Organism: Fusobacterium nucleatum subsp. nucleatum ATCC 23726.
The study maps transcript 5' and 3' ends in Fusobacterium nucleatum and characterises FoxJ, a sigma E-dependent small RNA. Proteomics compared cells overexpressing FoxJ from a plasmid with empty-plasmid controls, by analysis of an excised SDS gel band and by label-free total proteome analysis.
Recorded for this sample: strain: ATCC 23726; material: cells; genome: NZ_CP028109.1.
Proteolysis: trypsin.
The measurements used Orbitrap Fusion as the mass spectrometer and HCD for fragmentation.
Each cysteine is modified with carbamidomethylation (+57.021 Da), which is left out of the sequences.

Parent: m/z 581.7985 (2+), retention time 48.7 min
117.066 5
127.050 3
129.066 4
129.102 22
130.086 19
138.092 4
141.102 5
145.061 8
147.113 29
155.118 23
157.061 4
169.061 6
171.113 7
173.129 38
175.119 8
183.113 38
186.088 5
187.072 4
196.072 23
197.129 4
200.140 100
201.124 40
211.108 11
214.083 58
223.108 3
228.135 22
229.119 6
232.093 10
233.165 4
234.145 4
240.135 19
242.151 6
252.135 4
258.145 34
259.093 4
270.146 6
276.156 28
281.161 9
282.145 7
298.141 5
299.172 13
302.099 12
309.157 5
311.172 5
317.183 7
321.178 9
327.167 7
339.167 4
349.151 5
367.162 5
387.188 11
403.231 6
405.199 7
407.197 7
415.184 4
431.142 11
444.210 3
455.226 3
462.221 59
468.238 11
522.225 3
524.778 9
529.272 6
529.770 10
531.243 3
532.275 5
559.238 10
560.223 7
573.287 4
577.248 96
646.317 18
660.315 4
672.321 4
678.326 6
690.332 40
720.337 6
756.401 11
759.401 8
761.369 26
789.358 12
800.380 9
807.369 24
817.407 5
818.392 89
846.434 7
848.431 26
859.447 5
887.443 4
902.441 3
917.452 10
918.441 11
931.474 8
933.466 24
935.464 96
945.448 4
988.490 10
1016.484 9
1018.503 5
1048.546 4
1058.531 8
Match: NLSGIRDMEK
Estimated probability: 99%
Not ruled out: n/a
Molecular formula: C47H83N15O17S; Calculated monoisotopic mass: 1161.5812 Da; Precursor mass error: +1.1 ppm; Cleavages seen: 8 of 9; Protein: Small ribosomal subunit protein uS2 (rpsB, Q8RIH7); Neutral mass: 1161.582 Da; Stretches of unproven order: G4-I5
Assigned peaks:
a2: 200.140
y8: 935.464
y2-H2O: 258.145
y1: 147.113
y2: 276.156
y7: 848.431
b2: 228.135
y1-H2O: 129.102
y1-NH3: 130.086
y8++: 468.238
b7: 756.401
y8-NH3: 918.441
b2-NH3: 211.108
y8-H2O: 917.452
a9: 988.490
y9++: 524.778
b9: 1016.484
y3: 407.197
y5: 678.326
b3-NH3: 298.141
a8: 859.447
y9: 1048.546
b8: 887.443
prec-NH3++: 573.287
y5-H2O: 660.315
y4: 522.225